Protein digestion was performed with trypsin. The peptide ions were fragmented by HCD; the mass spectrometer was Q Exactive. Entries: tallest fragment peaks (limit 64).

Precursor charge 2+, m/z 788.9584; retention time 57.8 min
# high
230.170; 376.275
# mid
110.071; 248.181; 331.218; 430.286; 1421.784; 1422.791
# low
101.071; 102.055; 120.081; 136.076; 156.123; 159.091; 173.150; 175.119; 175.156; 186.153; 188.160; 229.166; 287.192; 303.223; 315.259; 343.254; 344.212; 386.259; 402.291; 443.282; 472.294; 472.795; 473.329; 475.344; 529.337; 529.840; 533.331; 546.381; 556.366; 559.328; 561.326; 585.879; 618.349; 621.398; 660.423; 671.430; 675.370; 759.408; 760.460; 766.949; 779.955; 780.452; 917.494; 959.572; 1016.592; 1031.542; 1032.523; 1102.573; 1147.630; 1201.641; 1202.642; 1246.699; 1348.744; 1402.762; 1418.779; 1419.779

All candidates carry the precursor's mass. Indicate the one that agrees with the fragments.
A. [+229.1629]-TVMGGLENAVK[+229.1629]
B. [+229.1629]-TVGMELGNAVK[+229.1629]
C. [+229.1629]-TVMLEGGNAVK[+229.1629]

Option A, [+229.1629]-TVMGGLENAVK[+229.1629]. Tally of matched b and y ions: 17 for A, 14 for B and 14 for C.

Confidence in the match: confident, 99%
Explained peaks:
102.055	Imm-E
230.170	cleaved tag
303.223	a1
331.218	b1
376.275	y1
402.291	a2
430.286	b2
475.344	y2
533.331	a3
546.381	y3
561.326	b3
618.349	b4
660.423	y4
675.370	b5
779.955	precursor-H2O 2+
780.452	precursor-NH3 2+
917.494	b7
959.572	y7
1016.592	y8
1031.542	b8
1102.573	b9
1147.630	y9
1201.641	b10
1202.642	b10 isotope
1246.699	y10